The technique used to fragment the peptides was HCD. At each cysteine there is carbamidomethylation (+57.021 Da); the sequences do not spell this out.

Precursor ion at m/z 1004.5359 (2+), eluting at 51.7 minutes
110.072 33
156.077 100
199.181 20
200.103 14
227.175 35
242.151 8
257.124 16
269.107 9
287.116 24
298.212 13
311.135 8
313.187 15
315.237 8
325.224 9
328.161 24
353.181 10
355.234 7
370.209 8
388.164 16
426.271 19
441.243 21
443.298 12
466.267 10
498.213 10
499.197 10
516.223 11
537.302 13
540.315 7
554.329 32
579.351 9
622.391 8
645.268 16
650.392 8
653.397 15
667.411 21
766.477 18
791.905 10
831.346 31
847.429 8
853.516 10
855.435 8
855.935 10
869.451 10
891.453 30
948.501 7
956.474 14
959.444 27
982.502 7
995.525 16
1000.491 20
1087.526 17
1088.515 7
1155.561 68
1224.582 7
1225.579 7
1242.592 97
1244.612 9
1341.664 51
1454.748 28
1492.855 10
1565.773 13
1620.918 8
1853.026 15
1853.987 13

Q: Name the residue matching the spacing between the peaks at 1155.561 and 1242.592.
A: Delta = 87.031; match: serine (S) (residue mass 87.032).

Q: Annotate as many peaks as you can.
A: y(1) = 156.08, y(2) = 287.12, y(3) = 388.16, y(4) = 516.22, y(5) = 645.27, y(6) = 831.35, y(7) = 959.44, y(9) = 1155.56, y(10) = 1242.59, y(11) = 1341.66, y(12) = 1454.75, y(13)++ = 791.91, y(14)++ = 855.94, y(15)++ = 891.45, b(2) = 227.18, b(3) = 298.21, b(4) = 426.27, b(5) = 554.33, b(6) = 667.41, b(7) = 766.48, b(8) = 853.52, b(13) = 1492.86, b(14) = 1620.92, y(2)-H2O = 269.11, y(4)-H2O = 498.21, y(4)-NH3 = 499.20, y(10)-H2O = 1224.58, y(13)-NH3 = 1565.77, y(14)-NH3++ = 847.43, b(5)-NH3 = 537.30, b(6)-NH3 = 650.39, a(2) = 199.18, p-H2O++ = 995.53, int(AQ) = 200.10, int(QL) = 242.15, int(QQ) = 257.12, int(LAQ) = 313.19, int(PVK) = 325.22, int(AQQ) = 328.16, int(QQL) = 370.21, int(LAQQ) = 441.24, imm H = 110.07, y(10)-H2O isotope = 1225.58

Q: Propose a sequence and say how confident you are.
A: LLAQQLVSPVKWEQTMH
Probability correct: 0.99

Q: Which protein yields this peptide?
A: Malonyl-CoA-acyl carrier protein transacylase, mitochondrial (MCAT, Q8IVS2), residues 315 to 331.

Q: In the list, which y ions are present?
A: y1, y2, y3, y4, y5, y6, y7, y9, y10, y11, y12, y13, y14 and y15.

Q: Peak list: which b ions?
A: b2, b3, b4, b5, b6, b7, b8, b13 and b14.